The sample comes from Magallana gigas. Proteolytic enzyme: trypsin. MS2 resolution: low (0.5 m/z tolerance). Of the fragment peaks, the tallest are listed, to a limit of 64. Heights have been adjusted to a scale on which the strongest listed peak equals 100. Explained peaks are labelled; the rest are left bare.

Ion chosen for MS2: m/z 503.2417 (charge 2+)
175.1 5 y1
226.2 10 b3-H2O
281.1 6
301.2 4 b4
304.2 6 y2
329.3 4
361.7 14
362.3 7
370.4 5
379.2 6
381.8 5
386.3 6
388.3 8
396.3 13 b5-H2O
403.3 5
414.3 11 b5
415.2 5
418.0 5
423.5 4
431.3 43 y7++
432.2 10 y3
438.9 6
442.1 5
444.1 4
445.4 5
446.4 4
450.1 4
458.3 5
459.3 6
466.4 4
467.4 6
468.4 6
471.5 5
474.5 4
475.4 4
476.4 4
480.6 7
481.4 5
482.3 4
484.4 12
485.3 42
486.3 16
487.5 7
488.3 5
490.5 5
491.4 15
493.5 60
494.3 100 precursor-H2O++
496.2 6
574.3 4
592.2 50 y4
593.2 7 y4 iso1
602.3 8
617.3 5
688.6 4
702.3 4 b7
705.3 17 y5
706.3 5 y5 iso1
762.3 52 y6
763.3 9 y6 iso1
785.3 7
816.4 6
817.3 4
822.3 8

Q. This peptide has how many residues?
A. Its length is 9 residues.

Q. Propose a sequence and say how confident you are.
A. GSVGLC[Carbamidomethyl]QER (prob. 99%)

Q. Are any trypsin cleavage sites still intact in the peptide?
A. No.

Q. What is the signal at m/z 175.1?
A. The m/z 175.1 peak is y1, meaning the last residue (R), charge 1+.